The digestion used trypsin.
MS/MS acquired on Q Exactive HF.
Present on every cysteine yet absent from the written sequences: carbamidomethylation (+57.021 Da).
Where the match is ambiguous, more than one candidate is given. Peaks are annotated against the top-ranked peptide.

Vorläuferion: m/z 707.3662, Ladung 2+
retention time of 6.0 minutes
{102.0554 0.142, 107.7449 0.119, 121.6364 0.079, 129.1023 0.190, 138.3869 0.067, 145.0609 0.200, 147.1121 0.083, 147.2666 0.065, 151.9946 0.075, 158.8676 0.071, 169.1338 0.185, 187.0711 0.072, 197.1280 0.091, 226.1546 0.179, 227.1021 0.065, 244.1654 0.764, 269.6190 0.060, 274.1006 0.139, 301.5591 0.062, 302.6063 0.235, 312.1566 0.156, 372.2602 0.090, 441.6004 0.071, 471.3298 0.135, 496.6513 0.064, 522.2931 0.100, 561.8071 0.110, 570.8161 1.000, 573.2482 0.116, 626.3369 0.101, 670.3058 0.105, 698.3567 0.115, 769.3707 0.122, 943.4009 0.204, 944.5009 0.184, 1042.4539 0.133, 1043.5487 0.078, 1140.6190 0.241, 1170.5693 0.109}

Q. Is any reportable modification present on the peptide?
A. No.

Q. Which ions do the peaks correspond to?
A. 147.1121 -> y1 +K, 244.1654 -> y2 +P, 372.2602 -> y3 +K, 471.3298 -> y4 +V, 944.5009 -> y8, 522.2931 -> y9²⁺ +V, 1140.6190 -> y10 +P, 570.8161 -> y10²⁺, 145.0609 -> b2 +SG, 274.1006 -> b3 +E, 943.4009 -> b9, 1042.4539 -> b10 +V, 1170.5693 -> b11 +K, 129.1023 -> y1-H2O, 226.1546 -> y2-H2O, 561.8071 -> y10-H2O²⁺, 626.3369 -> y11-H2O²⁺, 698.3567 -> p-H2O²⁺, 169.1338 -> internal PV-CO, 187.0711 -> internal GE, 197.1280 -> internal PV, 227.1021 -> internal EP, 312.1566 -> internal PVD, 670.3058 -> internal PVDDKD, 102.0554 -> Imm-E

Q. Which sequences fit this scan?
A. SGEPVDDKDVKPK
Certainty: 99%

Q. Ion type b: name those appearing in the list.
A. b2, b3, b9, b10 and b11.

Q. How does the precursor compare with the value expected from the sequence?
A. Referenced to the computed m/z of 707.3646, the error is +2.2 ppm.

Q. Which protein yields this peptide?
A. Fatty acid synthase subunit alpha (ASPBRDRAFT_205359, A0A1L9UUG5), residues 1055 to 1067.

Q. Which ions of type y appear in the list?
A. y1, y2, y3, y4, y8, y9 and y10.